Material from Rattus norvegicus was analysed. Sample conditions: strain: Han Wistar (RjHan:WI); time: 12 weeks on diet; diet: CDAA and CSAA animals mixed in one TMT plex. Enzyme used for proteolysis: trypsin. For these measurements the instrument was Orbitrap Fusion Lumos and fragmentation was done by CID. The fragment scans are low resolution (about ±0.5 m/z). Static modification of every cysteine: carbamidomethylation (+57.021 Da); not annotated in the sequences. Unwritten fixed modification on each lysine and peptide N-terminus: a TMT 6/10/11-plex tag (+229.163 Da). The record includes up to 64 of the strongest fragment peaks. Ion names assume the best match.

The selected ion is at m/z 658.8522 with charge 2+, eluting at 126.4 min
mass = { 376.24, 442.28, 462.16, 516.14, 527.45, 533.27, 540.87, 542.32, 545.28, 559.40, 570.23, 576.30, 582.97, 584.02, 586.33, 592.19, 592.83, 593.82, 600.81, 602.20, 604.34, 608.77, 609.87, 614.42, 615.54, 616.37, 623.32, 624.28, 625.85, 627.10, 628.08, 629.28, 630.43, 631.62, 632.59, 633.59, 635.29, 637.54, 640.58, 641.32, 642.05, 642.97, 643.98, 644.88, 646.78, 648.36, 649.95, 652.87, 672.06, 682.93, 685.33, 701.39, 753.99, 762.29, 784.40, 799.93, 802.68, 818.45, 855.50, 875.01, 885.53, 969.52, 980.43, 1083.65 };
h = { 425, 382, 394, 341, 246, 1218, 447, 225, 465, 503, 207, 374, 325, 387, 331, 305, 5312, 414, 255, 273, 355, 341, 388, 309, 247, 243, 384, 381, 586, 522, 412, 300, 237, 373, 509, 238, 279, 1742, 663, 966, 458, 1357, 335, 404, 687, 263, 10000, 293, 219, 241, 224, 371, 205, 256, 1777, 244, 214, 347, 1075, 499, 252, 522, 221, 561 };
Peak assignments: y4 at 462.16, y5 at 533.27, b2 at 442.28, b3 at 570.23, b4 at 685.33, b5 at 784.40, b6 at 855.50, b7 at 969.52, b8 at 1083.65, y5-NH3 at 516.14, a3 at 542.32, precursor-H2O 2+ at 649.95
Top candidate: LVQDVANNTN - 0.99
PTMs: only the fixed ones | Formula: C52[13C]4H94N15[15N]O20 | Calculated mass: 1315.6935 Da | Error: -2.8 ppm | Stretches of unproven order: L1-V2, T9-N10